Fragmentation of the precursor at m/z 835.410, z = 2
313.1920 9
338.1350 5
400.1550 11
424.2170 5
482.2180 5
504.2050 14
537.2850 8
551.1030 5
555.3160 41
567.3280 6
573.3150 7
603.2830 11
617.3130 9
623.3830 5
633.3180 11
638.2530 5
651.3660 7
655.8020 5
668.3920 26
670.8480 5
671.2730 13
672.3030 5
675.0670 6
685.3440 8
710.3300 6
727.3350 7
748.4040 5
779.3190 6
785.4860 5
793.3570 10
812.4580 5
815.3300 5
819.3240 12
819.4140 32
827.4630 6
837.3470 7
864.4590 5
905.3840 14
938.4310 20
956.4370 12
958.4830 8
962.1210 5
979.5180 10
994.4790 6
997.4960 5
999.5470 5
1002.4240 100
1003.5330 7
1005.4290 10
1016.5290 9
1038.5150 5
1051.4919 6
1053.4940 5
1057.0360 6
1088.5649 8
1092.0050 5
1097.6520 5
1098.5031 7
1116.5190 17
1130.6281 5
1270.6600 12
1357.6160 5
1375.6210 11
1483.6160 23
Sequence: AQILELPYAGDVSM(+15.99)F (75%)
Measured neutral mass: 1668.805 Da
Fragment matches: b3 313.1920, y3 400.1550, b5 555.3160, b6-NH3 651.3660, b6 668.3920, y6 671.2730, y8 905.3840, y9-CH4SO 938.4310, b9 999.5470, y9 1002.4240, b12 1270.6600, y12 1357.6160

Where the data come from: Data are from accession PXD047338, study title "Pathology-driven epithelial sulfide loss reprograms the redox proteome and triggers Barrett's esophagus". In terms of species, the sample is from Homo sapiens. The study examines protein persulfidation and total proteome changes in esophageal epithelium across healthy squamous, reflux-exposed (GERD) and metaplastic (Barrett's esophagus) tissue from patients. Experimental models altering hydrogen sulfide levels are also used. Recorded for this sample: material: esophageal biopsy. Peptides were produced with trypsin as the protease. The instrument was timsTOF Pro 2.